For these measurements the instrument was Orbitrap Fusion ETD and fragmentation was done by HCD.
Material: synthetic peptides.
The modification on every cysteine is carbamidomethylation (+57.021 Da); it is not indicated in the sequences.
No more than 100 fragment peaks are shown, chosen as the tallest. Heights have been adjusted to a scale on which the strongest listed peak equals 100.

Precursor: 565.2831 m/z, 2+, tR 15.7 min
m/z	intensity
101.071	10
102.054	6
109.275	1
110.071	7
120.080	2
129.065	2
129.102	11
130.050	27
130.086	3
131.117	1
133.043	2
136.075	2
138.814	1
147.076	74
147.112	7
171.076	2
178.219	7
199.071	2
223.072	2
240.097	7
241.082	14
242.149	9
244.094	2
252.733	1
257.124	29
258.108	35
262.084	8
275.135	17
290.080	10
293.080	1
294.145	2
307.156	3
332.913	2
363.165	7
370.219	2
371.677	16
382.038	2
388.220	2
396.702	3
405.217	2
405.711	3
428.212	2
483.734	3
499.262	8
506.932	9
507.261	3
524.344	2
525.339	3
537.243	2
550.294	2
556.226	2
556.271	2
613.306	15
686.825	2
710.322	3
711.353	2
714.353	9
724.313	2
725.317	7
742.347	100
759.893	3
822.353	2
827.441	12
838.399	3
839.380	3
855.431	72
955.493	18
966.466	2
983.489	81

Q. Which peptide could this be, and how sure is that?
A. RVNENELQQ (near certain)

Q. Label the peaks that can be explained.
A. {"y1": 147.08, "y2": 275.14, "y3": 388.22, "b3": 370.22, "b4": 499.26, "b5": 613.31, "b5^2": 307.16, "b6": 742.35, "b6^2": 371.68, "b7": 855.43, "b8": 983.49, "y1-18": 129.07, "y1-17": 130.05, "y2-18": 257.12, "y2-17": 258.11, "b6-17": 725.32, "b6-17^2": 363.17, "b7-17": 838.40, "b8-17": 966.47, "b8-17^2": 483.73, "a6": 714.35, "a7": 827.44, "a8": 955.49, "LQ internal": 242.15, "NE internal": 244.09, "immonium Q": 101.07, "immonium E": 102.05}

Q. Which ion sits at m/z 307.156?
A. m/z: 307.156 | Ion: b5^2 | Description: the first 5 residues (RVNEN), charge 2+

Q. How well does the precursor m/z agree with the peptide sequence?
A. The theoretical value, m/z 565.2835, yields a relative error of -0.6 ppm.

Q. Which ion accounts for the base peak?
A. It is b6 at m/z 742.347: the first 6 residues (RVNENE), charge 1+.

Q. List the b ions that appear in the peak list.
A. b3, b4, b5, b6, b7 and b8.